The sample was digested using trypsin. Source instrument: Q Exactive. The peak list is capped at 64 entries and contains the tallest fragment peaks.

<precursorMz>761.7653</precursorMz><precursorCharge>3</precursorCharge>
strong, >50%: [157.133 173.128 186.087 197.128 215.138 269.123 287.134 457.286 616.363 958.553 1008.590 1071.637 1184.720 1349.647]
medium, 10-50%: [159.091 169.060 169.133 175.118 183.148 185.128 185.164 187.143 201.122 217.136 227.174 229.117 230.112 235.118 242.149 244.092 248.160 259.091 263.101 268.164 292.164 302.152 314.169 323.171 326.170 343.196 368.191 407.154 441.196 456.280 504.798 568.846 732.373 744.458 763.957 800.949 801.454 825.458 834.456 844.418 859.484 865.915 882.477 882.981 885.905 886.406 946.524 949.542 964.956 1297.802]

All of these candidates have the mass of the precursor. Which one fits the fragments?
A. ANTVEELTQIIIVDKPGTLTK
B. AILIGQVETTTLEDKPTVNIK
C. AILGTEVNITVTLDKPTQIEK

The answer is A.

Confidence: 99%
Assignments:
169.06	b2-NH3
186.09	b2
248.16	y2
269.12	b3-H2O
287.13	b3
343.20	int LTQ
368.19	b4-H2O
456.28	int LTQI
616.36	y6
744.46	y7
763.96	y14 2+
825.46	b15-H2O 2+
834.46	b15 2+
859.48	y8
882.98	b16 2+
949.54	y17 2+
958.55	y9
1071.64	y10
1184.72	y11
1297.80	y12